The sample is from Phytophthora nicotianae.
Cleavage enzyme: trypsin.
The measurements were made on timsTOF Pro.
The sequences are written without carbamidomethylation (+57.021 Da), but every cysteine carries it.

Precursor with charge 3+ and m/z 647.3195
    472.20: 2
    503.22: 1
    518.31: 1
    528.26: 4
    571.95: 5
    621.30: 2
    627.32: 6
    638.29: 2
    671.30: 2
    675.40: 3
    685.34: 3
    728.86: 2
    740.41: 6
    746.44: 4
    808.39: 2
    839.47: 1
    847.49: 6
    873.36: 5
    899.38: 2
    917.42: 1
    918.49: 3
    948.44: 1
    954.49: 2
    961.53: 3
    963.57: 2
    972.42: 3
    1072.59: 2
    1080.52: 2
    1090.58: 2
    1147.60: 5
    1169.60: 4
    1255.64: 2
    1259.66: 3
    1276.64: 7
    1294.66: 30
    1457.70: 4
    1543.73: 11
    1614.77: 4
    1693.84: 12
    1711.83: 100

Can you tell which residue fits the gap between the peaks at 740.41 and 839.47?
The separation is 99.06, consistent with valine (V) at residue mass 99.07.

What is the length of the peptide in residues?
It has 19 residues.

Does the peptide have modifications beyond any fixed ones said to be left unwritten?
No, none.

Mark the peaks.
- 528.26: y4+
- 627.32: y5+
- 740.41: y6+
- 839.47: y7+
- 954.49: y8+
- 1169.60: y11+
- 685.34: y13++
- 728.86: y14++
- 1543.73: y15+
- 1614.77: y16+
- 1711.83: y17+
- 1693.84: y17-H2O+
- 472.20: internal PASSE

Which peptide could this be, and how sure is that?
EVPASSEAGASDVLVEHSR - 0.99
Another precursor seems to contribute: FGENTANTVLTK [z=2] - y6+ 675.40, y7+ 746.44, y8+ 847.49, y9+ 961.53, y11+ 1147.60